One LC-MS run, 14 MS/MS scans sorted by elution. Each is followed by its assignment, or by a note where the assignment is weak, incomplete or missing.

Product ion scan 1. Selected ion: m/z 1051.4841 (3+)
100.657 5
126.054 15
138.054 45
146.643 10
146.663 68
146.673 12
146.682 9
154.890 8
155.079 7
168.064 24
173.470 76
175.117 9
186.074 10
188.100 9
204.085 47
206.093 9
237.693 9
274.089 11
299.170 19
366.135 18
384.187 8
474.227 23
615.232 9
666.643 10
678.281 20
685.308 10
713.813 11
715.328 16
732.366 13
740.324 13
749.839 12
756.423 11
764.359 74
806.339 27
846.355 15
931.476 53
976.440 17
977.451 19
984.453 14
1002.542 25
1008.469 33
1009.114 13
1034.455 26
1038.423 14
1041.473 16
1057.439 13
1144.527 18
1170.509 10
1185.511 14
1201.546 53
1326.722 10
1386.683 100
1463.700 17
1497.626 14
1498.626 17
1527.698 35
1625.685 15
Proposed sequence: GAP(+15.99)GSAGNDGAKGEP(+15.99)GAAGAP(+15.99)GGVGPAGLQGM(+15.99)P(+15.99)GER [30%]
Ion assignments: {"175.117": "y1", "299.170": "internal GLQ", "384.187": "internal P(+15.99)GGVG", "474.227": "y4", "678.281": "y6", "713.813": "b17++", "740.324": "b18-H2O++", "764.359": "y16++", "806.339": "y7", "976.440": "y9", "977.451": "y9 isotope", "984.453": "y22++", "1144.527": "y11", "1185.511": "b14", "1201.546": "y12", "1463.700": "y16-CH4SO", "1497.626": "b18", "1498.626": "b18 isotope", "1527.698": "y16", "1625.685": "b20"}

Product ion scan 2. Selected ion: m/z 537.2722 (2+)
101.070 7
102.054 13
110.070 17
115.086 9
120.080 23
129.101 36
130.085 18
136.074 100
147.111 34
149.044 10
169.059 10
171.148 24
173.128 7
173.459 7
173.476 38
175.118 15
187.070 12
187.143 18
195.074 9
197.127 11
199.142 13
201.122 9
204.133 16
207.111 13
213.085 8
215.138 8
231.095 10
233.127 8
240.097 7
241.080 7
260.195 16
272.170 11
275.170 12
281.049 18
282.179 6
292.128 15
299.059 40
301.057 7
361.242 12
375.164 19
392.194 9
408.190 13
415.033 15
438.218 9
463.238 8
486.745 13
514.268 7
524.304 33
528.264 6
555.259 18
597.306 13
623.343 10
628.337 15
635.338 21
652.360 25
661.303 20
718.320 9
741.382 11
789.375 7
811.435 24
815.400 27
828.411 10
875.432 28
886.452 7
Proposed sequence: EGAYQYTIK selected as M+1 [99%]
Formula: C49H73N11O16 | Share of listed intensity explained: 36% | Order not fixed by the main ion series: E1-G2, A3-Y4
Ion assignments: {"101.070": "immonium Q", "102.054": "a1", "129.101": "y1-H2O", "130.085": "y1-NH3", "136.074": "immonium Y", "147.111": "y1", "169.059": "b2-H2O", "187.070": "b2", "240.097": "b3-H2O", "260.195": "y2", "292.128": "internal GAY", "361.242": "y3", "463.238": "y8-H2O++", "524.304": "y4", "635.338": "y5-NH3", "652.360": "y5", "886.452": "y7"}

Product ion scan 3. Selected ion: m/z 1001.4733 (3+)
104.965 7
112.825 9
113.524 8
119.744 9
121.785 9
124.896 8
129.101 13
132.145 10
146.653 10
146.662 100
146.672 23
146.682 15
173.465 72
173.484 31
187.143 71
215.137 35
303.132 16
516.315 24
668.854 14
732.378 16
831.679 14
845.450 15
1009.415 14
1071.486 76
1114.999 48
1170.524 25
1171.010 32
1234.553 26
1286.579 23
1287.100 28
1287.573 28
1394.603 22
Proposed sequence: TLTNSQQSPAEQQHTESSSDLTDLQQK selected as M+1 [60%]
Ion assignments: {"129.101": "y1-H2O", "187.143": "a2", "215.137": "b2", "516.315": "y4", "732.378": "y6", "845.450": "y7", "1071.486": "y19++", "1114.999": "y20++", "1170.524": "y21-NH3++", "1286.579": "y23++"}

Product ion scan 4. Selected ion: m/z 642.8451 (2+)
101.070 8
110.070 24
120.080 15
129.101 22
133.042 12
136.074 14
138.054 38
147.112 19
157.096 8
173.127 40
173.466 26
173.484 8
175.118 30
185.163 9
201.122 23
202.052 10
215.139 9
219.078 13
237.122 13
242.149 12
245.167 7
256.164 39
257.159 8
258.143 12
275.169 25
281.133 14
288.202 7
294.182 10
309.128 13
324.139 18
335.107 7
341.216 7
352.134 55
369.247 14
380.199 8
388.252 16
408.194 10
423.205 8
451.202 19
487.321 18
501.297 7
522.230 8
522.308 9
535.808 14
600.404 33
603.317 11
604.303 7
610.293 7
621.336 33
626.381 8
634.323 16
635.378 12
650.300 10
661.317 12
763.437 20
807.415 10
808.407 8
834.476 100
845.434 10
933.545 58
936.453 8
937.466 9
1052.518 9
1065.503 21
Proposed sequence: (+43.01)-GGGHVAQIYAIR [85%]
Formula: C56H89N19O16 | Share of listed intensity explained: 39% | Order not fixed by the main ion series: G1-G3, Y9-A10
Ion assignments: {"101.070": "immonium Q", "110.070": "immonium H", "136.074": "immonium Y", "175.118": "y1", "288.202": "y2", "324.139": "a4", "352.134": "b4", "423.205": "a5", "451.202": "b5", "522.230": "b6", "522.308": "y4", "535.808": "y9++", "634.323": "prec-NH3++", "635.378": "y5", "650.300": "b7", "763.437": "y6", "834.476": "y7", "933.545": "y8"}

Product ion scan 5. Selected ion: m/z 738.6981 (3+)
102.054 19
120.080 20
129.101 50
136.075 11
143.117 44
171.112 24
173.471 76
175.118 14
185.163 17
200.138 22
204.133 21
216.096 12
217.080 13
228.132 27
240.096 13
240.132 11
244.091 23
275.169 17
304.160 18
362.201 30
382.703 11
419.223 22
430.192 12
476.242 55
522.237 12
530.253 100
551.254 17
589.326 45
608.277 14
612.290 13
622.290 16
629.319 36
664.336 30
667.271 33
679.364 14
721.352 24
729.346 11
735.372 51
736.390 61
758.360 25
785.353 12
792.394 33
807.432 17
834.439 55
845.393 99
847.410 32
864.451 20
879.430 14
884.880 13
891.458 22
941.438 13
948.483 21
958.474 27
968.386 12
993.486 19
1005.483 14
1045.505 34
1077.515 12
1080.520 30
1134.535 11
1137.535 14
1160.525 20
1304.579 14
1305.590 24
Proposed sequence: no confident match

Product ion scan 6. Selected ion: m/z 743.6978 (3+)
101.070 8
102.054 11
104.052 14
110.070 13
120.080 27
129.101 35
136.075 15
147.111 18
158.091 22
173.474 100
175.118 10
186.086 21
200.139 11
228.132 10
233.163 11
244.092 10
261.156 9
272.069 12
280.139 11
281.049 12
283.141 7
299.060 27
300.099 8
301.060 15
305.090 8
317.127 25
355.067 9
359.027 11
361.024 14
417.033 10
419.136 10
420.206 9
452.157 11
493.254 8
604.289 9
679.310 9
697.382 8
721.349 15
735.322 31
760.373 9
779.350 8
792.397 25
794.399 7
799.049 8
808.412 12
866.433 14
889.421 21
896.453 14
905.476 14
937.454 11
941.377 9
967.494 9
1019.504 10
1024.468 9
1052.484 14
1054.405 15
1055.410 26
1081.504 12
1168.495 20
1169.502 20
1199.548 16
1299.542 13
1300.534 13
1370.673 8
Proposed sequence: (+57.02)-LGEHNIAINEGSEQFIDSAK [35%]
Ion assignments: {"101.070": "immonium Q", "102.054": "immonium E", "110.070": "immonium H", "120.080": "immonium F", "129.101": "y1-H2O", "147.111": "y1", "200.139": "a2", "228.132": "b2", "420.206": "y4", "792.397": "b7", "808.412": "y7", "905.476": "b8", "937.454": "y8", "1081.504": "y10"}

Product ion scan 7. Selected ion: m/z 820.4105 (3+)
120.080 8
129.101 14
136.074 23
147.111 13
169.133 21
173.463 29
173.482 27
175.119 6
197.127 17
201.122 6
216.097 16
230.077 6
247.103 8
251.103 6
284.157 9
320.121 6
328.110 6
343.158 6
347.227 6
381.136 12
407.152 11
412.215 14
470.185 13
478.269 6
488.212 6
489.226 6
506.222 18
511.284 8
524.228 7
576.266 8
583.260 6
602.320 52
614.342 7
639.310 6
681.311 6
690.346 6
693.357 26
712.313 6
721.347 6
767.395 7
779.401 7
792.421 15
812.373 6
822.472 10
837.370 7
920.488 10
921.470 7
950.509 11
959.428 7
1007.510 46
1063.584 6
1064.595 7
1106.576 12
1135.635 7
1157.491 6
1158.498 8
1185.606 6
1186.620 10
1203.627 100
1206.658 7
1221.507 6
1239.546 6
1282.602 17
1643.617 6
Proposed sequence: SSYSVRSSSSQ(+0.98)VPVSQVSQMSIK [85%]
Formula: C102H171N29O39S | Share of listed intensity explained: 63% | Order not fixed by the main ion series: S1-V5, R6-Q11, S18-Q19, S21-I22
Ion assignments: {"129.101": "y1-H2O", "136.074": "immonium Y", "147.111": "y1", "169.133": "internal VP-CO", "197.127": "internal VP", "201.122": "internal SI", "216.097": "internal SQ", "251.103": "internal SY", "284.157": "internal PVS", "320.121": "b3-H2O", "347.227": "y3", "407.152": "b4-H2O", "412.215": "internal PVSQ", "478.269": "y4", "506.222": "b5-H2O", "511.284": "internal PVSQV", "524.228": "b5", "602.320": "y11++", "693.357": "y6", "792.421": "y7", "837.370": "b8-NH3", "920.488": "y8", "1007.510": "y9", "1106.576": "y10", "1157.491": "b11", "1158.498": "b11 isotope", "1185.606": "y11-H2O", "1186.620": "y11-NH3", "1203.627": "y11", "1239.546": "b12-NH3"}

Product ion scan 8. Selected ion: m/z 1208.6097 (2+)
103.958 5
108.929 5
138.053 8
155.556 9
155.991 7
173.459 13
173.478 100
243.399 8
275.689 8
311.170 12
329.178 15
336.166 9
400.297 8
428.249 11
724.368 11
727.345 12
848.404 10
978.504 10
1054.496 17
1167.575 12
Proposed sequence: VTQVYADDGSVIIGSSVATQYGGK selected as M+1 [60%]
Ion assignments: {"311.170": "b3-H2O", "329.178": "b3", "428.249": "b4", "724.368": "y7", "1054.496": "y11"}

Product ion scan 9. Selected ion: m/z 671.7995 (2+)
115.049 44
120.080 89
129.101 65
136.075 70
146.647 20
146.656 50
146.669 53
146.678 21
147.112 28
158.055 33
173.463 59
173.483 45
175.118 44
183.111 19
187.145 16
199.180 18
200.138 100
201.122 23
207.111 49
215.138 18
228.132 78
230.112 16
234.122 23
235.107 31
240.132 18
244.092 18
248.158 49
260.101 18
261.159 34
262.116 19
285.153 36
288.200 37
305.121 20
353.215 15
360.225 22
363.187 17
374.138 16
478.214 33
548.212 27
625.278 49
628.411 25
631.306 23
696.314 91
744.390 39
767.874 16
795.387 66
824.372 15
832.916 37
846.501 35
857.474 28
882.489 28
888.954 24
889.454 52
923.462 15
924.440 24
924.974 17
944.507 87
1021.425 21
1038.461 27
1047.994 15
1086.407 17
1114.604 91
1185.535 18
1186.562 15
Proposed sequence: (+43.01)-NFNEVAFDDTK [90%]
Formula: C58H83N15O22 | Share of listed intensity explained: 28% | Order not fixed by the main ion series: N3-E4
Ion assignments: {"120.080": "immonium F", "129.101": "y1-H2O", "147.112": "y1", "158.055": "b1", "248.158": "y2", "305.121": "b2", "363.187": "y3", "478.214": "y4", "548.212": "b4", "625.278": "y5", "696.314": "y6", "795.387": "y7", "1021.425": "y9-NH3", "1038.461": "y9", "1185.535": "y10"}

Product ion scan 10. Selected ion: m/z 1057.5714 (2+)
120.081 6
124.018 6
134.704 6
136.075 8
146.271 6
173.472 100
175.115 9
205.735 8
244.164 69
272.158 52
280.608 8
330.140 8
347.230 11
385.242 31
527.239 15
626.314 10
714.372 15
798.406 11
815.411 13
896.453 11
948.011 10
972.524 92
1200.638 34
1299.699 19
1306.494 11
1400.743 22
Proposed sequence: (+57.02)-TILSNQTVDIPSNVEVSLK [40%]
Ion assignments: {"244.164": "a2", "272.158": "b2", "330.140": "internal SNQ", "347.230": "y3", "385.242": "b3", "527.239": "internal PSNVE", "714.372": "b6", "798.406": "b7-NH3", "815.411": "b7", "972.524": "y9", "1200.638": "y11", "1299.699": "y12", "1400.743": "y13"}

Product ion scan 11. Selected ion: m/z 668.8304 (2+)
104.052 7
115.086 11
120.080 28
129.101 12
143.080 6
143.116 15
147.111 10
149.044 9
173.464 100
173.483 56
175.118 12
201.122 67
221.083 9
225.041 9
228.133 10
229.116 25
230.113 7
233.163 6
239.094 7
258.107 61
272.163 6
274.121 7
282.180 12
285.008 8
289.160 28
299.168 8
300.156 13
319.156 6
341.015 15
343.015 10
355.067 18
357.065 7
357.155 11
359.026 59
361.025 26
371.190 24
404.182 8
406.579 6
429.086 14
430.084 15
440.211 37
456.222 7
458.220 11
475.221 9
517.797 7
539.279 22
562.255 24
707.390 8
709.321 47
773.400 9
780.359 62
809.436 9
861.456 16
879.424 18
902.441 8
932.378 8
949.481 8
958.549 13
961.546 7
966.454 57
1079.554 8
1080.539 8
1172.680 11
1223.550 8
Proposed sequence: (+43.01)-DVLSVAFSADNR [80%]
Ion assignments: {"120.080": "immonium F", "175.118": "y1", "230.113": "a2", "258.107": "b2", "289.160": "y2", "371.190": "b3", "404.182": "y3", "440.211": "y8++", "458.220": "b4", "475.221": "y4", "539.279": "b5-H2O", "562.255": "y5", "709.321": "y6", "780.359": "y7", "879.424": "y8", "966.454": "y9", "1079.554": "y10"}

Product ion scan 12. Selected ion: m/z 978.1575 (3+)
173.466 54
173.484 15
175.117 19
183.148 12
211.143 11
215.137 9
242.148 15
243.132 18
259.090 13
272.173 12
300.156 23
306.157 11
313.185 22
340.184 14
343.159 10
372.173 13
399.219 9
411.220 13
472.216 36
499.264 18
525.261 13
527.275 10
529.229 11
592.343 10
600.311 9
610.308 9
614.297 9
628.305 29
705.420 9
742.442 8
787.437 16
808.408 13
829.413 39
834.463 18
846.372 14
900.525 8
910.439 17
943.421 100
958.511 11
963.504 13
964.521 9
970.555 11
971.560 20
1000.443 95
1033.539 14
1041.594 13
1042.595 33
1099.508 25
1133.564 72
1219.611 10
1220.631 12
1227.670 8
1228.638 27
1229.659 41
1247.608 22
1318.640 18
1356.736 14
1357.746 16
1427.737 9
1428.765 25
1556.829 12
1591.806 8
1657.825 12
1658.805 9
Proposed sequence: AAVAWEPNAPLVIEEIEVGPPQEGEMR selected as M+1 [90%]
Formula: C130H203N33O42S | Share of listed intensity explained: 35% | Order not fixed by the main ion series: A1-V3, P7-A9, P10-E17, P21-E25
Ion assignments: {"175.117": "y1", "242.148": "b3", "306.157": "y2", "313.185": "b4", "372.173": "internal IEE", "399.219": "internal IEVG", "472.216": "y8++", "499.264": "b5", "592.343": "internal PNAPLV", "600.311": "a6", "628.305": "b6", "846.372": "y7", "910.439": "b9", "943.421": "y8", "1000.443": "y9", "1099.508": "y10"}

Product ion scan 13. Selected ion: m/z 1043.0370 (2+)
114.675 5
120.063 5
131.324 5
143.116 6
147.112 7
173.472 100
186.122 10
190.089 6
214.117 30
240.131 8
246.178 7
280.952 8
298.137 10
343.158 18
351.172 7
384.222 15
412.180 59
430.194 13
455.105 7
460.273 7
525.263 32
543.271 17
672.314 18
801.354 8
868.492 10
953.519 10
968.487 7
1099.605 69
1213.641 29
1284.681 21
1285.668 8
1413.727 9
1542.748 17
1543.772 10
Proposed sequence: (+43.01)-AVESIEEANPGLQMLDVVK [90%]
Formula: C89H149N23O32S | Share of listed intensity explained: 59% | Order not fixed by the main ion series: A1-V2, P10-L15, D16-V17
Ion assignments: {"147.112": "y1", "186.122": "a2", "214.117": "b2", "246.178": "y2", "343.158": "b3", "412.180": "b4-H2O", "430.194": "b4", "460.273": "y4", "525.263": "b5-H2O", "543.271": "b5", "672.314": "b6", "801.354": "b7", "1099.605": "y10", "1213.641": "y11", "1284.681": "y12", "1413.727": "y13"}

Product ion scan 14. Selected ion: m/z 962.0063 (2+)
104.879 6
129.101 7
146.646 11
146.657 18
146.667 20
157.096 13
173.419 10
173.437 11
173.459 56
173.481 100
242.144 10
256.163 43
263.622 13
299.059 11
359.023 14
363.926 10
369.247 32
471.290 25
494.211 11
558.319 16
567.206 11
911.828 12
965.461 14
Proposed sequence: (+43.01)-IVLFDTLLEDYSPLNK [40%]
Ion assignments: {"129.101": "a1", "157.096": "b1", "256.163": "b2", "369.247": "b3", "471.290": "y4", "558.319": "y5", "965.461": "y8"}

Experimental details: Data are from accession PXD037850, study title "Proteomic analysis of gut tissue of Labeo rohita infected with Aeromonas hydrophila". The biological source of the sample is Labeo rohita. Sample conditions: material: intestine tissue; treatment: vehicle (PBS injection); time: 48 hours post infection. Digestion of the proteins employed trypsin. Setup: Orbitrap Fusion, HCD.